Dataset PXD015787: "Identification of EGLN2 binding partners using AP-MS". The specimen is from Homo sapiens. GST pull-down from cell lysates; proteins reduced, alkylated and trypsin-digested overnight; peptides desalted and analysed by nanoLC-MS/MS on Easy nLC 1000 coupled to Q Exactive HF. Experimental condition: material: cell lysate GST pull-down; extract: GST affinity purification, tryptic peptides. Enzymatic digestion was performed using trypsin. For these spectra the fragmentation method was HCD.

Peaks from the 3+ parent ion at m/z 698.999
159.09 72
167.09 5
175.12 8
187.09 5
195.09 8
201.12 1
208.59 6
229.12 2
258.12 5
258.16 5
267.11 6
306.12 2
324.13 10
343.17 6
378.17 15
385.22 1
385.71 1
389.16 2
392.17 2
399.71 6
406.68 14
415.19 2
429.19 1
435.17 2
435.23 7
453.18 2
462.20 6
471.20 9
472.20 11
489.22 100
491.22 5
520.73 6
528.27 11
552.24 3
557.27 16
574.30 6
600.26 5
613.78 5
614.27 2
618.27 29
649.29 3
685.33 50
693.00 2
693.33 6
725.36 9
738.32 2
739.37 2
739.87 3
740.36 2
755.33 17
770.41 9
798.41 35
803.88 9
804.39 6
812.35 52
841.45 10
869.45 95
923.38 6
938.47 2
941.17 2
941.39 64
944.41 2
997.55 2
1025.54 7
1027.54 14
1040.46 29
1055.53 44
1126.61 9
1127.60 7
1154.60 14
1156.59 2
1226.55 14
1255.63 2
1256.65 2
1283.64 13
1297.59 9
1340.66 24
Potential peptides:
1) [Formyl]-SIRGDQIAWVEGHEPGC[Carbamidomethyl]R	50%
2) S[Formyl]IRGDQIAWVEGHEPGC[Carbamidomethyl]R	30%
Localization is not certain.
From protein: Prolyl hydroxylase EGLN2 (EGLN2, Q96KS0)
Residues: 234-251
Protein's organism: Homo sapiens
Neutral mass: 2093.975 Da
Identified fragments (top candidate): 175.12 [y1 +R], 392.17 [y3 +GC[Carbamidomethyl]], 489.22 [y4 +P], 618.27 [y5 +E], 755.33 [y6 +H], 378.17 [y6(2+)], 812.35 [y7 +G], 406.68 [y7(2+)], 941.39 [y8 +E], 471.20 [y8(2+)], 1040.46 [y9 +V], 520.73 [y9(2+)], 1226.55 [y10 +W], 613.78 [y10(2+)], 1297.59 [y11 +A], 649.29 [y11(2+)], 229.12 [b2 +[Formyl]-SI], 385.22 [b3 +R], 557.27 [b5 +GD], 685.33 [b6 +Q], 343.17 [b6(2+)], 798.41 [b7 +I], 399.71 [b7(2+)], 869.45 [b8 +A], 435.23 [b8(2+)], 1055.53 [b9 +W], 528.27 [b9(2+)], 1154.60 [b10 +V], 1283.64 [b11 +E], 1340.66 [b12 +G], 739.37 [b13(2+) +H], 803.88 [b14(2+) +E], 472.20 [y4-NH3], 600.26 [y5-H2O], 923.38 [y8-H2O], 462.20 [y8-H2O(2+)], 201.12 [a2], 770.41 [a7], 841.45 [a8], 1027.54 [a9], 693.00 [precursor-H2O(3+)], 693.33 [precursor-NH3(3+)], 167.09 [internal GH-CO], 195.09 [internal GH], 258.12 [internal AW], 267.11 [internal HE], 306.12 [internal EGH-H2O], 324.13 [internal EGH], 159.09 [imm(W)], 739.87 [b13(2+) 13C]